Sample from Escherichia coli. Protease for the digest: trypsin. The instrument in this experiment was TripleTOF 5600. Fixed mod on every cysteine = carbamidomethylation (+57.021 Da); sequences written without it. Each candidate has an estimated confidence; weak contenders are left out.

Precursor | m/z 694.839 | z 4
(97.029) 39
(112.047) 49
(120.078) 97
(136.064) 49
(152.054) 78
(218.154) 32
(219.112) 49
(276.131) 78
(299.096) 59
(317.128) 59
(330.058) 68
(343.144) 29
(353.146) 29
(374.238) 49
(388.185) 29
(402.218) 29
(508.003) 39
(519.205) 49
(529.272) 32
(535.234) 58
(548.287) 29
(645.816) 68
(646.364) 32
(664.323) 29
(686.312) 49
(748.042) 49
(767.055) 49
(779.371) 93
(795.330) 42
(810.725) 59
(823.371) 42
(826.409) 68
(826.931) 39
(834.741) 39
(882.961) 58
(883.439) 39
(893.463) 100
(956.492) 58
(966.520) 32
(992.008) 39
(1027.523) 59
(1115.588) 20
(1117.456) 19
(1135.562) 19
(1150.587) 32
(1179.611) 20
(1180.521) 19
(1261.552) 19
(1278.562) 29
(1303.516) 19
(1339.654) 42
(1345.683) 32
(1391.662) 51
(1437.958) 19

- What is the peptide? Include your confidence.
  1) GAFAMGGMAAFIPSKDEEHNNQVLNK - 99%

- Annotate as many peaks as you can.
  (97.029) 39 ?
(112.047) 49 ?
(120.078) 97 F immonium
(136.064) 49 ?
(152.054) 78 ?
(218.154) 32 ?
(219.112) 49 ?
(276.131) 78 b3
(299.096) 59 ?
(317.128) 59 AMGG internal
(330.058) 68 ?
(343.144) 29 ?
(353.146) 29 ?
(374.238) 49 y3
(388.185) 29 ?
(402.218) 29 ?
(508.003) 39 ?
(519.205) 49 ?
(529.272) 32 ?
(535.234) 58 b6
(548.287) 29 y9²⁺
(645.816) 68 ?
(646.364) 32 ?
(664.323) 29 ?
(686.312) 49 ?
(748.042) 49 y20³⁺
(767.055) 49 y21³⁺
(779.371) 93 ?
(795.330) 42 ?
(810.725) 59 y22³⁺
(823.371) 42 ?
(826.409) 68 y14²⁺
(826.931) 39 ?
(834.741) 39 ?
(882.961) 58 y15²⁺
(883.439) 39 y24³⁺
(893.463) 100 ?
(956.492) 58 y16²⁺
(966.520) 32 y8
(992.008) 39 y17²⁺
(1027.523) 59 y18²⁺
(1115.588) 20 ?
(1117.456) 19 ?
(1135.562) 19 ?
(1150.587) 32 ?
(1179.611) 20 ?
(1180.521) 19 ?
(1261.552) 19 ?
(1278.562) 29 ?
(1303.516) 19 ?
(1339.654) 42 y11
(1345.683) 32 ?
(1391.662) 51 ?
(1437.958) 19 ?

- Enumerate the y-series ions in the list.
  y3, y8, y9, y11, y14, y15, y16, y17, y18, y20, y21, y22 and y24.

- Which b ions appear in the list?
  b3 and b6.